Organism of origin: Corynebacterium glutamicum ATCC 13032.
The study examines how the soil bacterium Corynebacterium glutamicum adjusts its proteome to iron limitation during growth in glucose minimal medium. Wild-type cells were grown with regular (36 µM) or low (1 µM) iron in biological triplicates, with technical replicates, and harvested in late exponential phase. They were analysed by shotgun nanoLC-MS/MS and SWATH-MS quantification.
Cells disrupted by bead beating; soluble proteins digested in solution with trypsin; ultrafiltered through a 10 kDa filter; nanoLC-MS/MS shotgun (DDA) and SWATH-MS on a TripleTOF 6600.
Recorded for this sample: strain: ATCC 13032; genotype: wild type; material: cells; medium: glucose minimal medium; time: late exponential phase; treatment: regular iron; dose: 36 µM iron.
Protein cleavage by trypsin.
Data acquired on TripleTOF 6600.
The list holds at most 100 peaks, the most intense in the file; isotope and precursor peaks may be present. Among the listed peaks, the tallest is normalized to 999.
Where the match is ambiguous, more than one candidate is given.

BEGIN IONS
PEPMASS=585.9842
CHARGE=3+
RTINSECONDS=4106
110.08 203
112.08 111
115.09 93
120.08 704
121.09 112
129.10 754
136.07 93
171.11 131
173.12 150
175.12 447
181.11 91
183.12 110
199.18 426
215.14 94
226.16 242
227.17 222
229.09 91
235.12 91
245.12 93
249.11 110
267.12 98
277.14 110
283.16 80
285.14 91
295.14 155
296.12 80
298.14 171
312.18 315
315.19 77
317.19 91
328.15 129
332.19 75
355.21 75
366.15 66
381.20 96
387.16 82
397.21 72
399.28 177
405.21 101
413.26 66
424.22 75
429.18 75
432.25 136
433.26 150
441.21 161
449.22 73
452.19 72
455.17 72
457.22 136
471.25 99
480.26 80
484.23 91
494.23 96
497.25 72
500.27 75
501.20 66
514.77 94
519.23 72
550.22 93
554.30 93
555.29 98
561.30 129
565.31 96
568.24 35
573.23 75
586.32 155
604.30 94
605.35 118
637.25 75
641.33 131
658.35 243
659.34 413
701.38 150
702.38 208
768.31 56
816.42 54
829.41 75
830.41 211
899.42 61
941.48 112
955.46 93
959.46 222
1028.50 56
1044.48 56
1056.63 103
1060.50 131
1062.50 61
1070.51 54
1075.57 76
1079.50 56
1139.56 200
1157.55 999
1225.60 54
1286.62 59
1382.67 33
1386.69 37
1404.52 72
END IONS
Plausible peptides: {"LLFPKPTEEFLEHR": "99%"}
PTMs: none
Bond coverage: 9 of 13
Fragment annotation: imm. F (120.08), imm. F isotope (121.09), y1 (175.12), a2 (199.18), b2 (227.17), y2 (312.18), y4 (554.30), y5 (701.38), y6 (830.41), y7 (959.46), y8 (1060.50), y9-H2O (1139.56), y9 (1157.55)